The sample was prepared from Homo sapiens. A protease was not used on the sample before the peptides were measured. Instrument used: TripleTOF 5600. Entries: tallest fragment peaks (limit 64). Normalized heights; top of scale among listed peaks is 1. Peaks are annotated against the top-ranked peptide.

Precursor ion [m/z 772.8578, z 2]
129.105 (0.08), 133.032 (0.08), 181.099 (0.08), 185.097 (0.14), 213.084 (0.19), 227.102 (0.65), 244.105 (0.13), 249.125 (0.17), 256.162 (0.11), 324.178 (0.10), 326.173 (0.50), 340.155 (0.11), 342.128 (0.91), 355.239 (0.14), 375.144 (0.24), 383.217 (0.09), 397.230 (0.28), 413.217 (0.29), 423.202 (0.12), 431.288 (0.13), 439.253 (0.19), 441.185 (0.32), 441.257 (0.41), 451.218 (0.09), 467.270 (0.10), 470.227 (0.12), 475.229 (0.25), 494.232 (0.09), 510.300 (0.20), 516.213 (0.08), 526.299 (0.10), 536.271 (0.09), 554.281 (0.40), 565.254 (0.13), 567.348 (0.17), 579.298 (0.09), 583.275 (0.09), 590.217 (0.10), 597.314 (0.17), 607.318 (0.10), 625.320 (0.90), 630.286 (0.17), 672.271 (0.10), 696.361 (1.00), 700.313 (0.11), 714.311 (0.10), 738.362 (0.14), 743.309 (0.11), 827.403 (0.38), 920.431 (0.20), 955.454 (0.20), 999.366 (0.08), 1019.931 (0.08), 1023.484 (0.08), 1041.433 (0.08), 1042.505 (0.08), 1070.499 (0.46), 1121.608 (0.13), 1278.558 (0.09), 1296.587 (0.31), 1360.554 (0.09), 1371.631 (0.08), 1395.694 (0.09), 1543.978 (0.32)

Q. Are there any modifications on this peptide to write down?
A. No modification to report.

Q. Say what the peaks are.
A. 249.125 (y_2 +VM), 475.229 (y_4 +PE), 213.084 (b_2 +DP), 342.128 (b_3 +E), 441.185 (b_4 +V), 554.281 (b_5 +L), 625.320 (b_6 +A), 696.361 (b_7 +A), 827.403 (b_8 +M), 955.454 (b_9 +Q), 1070.499 (b_10 +D), 1296.587 (b_12 +PE), 1395.694 (b_13 +V), 700.313 (y_6-H2O), 423.202 (b_4-H2O), 536.271 (b_5-H2O), 607.318 (b_6-H2O), 1278.558 (b_12-H2O), 185.097 (a_2), 227.102 (internal PE), 256.162 (internal LAA), 326.173 (internal PEV), 355.239 (internal VLAA), 439.253 (internal PEVL), 510.300 (internal PEVLA)

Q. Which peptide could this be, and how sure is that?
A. DPEVLAAMQDPEVM
Match confidence: high, 99%

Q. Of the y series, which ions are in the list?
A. y2 and y4.

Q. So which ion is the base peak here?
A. At m/z 696.361: b_7, corresponding to the first 7 residues (DPEVLAA), charge 1+.